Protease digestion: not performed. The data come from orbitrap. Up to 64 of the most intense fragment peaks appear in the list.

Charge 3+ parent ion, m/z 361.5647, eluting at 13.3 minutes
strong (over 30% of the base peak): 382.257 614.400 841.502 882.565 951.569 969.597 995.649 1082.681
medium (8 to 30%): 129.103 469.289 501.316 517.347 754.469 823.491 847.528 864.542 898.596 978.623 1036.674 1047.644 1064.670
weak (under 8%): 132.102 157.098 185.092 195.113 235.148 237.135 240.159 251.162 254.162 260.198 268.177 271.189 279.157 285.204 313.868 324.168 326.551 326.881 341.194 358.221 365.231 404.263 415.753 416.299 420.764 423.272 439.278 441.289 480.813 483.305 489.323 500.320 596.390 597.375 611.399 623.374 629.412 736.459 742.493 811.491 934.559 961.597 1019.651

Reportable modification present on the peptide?
No reportable modification.

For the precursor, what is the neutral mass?
From (m/z − 1.00728) × 3 we get 1081.672 Da.

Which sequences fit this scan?
SPRKPTRKI - confident

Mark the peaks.
y8 995.65 | y5 614.40 | prec 1082.68 | int(PRK) 382.26 | y8-NH3 978.62 | y4 517.35 | b4 469.29 | y7 898.60 | b7 823.49 | int(RKPT) 483.31 | int(PR) 254.16 | int(PRKPTR) 736.46 | y6 742.49 | b8-NH3 934.56 | a2 157.10 | int(RK) 285.20 | y3 416.30 | y7-NH3++ 441.29 | y8-H2O++ 489.32 | b3 341.19 | y5-NH3 597.38 | y2 260.20 | y4-NH3 500.32 | y1 132.10 | b3-NH3 324.17 | b2 185.09 | y5-H2O 596.39 | b4++ 235.15

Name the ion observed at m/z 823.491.
Assignment for m/z 823.491: b7, i.e. the first 7 residues (SPRKPTR), charge 1+.

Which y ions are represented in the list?
y1, y2, y3, y4, y5, y6, y7 and y8.